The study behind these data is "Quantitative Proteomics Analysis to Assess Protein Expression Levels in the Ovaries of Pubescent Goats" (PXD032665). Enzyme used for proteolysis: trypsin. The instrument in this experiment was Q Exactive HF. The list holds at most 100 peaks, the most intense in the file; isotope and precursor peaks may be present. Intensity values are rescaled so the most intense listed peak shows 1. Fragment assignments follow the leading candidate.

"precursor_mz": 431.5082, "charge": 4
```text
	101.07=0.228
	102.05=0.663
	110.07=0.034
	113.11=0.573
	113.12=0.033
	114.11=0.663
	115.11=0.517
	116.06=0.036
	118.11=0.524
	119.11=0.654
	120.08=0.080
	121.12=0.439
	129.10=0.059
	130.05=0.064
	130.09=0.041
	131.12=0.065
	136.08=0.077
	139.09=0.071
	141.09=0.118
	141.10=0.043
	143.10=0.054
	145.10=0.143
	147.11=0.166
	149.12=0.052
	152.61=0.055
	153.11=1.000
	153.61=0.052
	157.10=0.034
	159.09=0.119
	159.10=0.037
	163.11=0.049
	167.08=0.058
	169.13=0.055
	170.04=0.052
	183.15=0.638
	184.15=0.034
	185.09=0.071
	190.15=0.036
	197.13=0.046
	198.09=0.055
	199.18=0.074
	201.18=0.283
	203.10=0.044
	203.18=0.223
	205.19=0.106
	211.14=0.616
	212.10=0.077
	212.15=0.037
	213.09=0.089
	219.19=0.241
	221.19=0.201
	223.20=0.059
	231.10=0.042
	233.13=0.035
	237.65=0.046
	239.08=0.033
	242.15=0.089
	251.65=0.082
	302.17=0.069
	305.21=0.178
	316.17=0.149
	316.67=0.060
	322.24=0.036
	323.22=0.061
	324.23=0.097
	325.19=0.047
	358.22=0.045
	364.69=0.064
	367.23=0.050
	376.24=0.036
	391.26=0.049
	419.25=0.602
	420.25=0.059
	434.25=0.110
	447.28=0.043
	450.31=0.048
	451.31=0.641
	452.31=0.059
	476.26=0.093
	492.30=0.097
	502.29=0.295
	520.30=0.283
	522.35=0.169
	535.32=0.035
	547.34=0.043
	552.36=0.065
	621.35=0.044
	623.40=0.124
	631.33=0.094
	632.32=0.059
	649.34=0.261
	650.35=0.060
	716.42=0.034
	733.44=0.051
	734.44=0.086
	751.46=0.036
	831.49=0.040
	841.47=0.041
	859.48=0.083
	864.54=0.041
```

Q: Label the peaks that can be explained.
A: 451.31 is y1; 522.35 is y2; 623.40 is y3; 751.46 is y4; 864.54 is y5; 419.25 is b1; 520.30 is b2; 649.34 is b3; 859.48 is b5; 733.44 is y4-H2O; 367.23 is y4-H2O²⁺; 502.29 is b2-H2O; 631.33 is b3-H2O; 632.32 is b3-NH3; 841.47 is b5-H2O; 391.26 is a1; 492.30 is a2; 621.35 is a3; 831.49 is a5; 324.23 is int. PLI; 101.07 is Imm-Q; 102.05 is Imm-E; 305.21 is cleaved tag; 113.11 is reporter ion; 113.12 is reporter ion; 114.11 is reporter ion; 115.11 is reporter ion; 118.11 is reporter ion; 119.11 is reporter ion; 121.12 is reporter ion; 650.35 is b3 isotope

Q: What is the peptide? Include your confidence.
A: (+304.21)-NTEPLIQTAK(+304.21) (99%)

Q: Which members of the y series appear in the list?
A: y1, y2, y3, y4 and y5.